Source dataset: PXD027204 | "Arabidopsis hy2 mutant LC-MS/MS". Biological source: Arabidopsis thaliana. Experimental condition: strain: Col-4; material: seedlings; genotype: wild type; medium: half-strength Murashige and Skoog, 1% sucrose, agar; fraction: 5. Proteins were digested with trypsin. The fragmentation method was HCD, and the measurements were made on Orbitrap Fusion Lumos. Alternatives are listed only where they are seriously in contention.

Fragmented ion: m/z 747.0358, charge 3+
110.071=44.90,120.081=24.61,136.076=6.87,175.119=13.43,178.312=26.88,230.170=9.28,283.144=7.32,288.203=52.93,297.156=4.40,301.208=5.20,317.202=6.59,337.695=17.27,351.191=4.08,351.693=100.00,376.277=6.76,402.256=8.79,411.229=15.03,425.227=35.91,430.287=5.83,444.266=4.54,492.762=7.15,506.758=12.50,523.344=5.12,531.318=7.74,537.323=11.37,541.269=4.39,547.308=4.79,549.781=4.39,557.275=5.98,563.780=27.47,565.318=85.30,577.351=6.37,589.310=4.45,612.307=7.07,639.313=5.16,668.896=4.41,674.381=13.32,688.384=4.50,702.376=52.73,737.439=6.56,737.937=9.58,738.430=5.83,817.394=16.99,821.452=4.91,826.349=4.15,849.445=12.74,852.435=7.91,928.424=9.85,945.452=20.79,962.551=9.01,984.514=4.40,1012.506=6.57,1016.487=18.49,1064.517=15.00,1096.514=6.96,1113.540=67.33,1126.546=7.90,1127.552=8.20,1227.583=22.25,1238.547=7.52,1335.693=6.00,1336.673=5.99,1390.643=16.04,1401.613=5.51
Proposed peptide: (tmt)-ATYHFYNPAQNNWDLR
Probability: 99%
Theoretical neutral mass: 2238.0809 Da
Precursor error: +2.1 ppm
Bond coverage: 13 of 15
Neutral mass: 2238.086 Da
Annotated peaks: {"y1": 175.12, "y2": 288.20, "y4": 589.31, "y6": 817.39, "y7": 945.45, "y8": 1016.49, "y9": 1113.54, "y9^2+": 557.28, "y10": 1227.58, "y11": 1390.64, "b1": 301.21, "b2": 402.26, "b3": 565.32, "b4": 702.38, "b4^2+": 351.69, "b5": 849.45, "b5^2+": 425.23, "b6": 1012.51, "b6^2+": 506.76, "b7": 1126.55, "b7^2+": 563.78, "b8^2+": 612.31, "y7-NH3": 928.42, "y9-NH3": 1096.51, "b3-H2O": 547.31, "b9-NH3^2+": 639.31, "a3": 537.32, "a4": 674.38, "a5": 821.45, "a6": 984.51, "int. PAQ": 297.16, "imm(H)": 110.07, "imm(F)": 120.08, "imm(Y)": 136.08, "whole tag": 230.17, "b7 13C": 1127.55}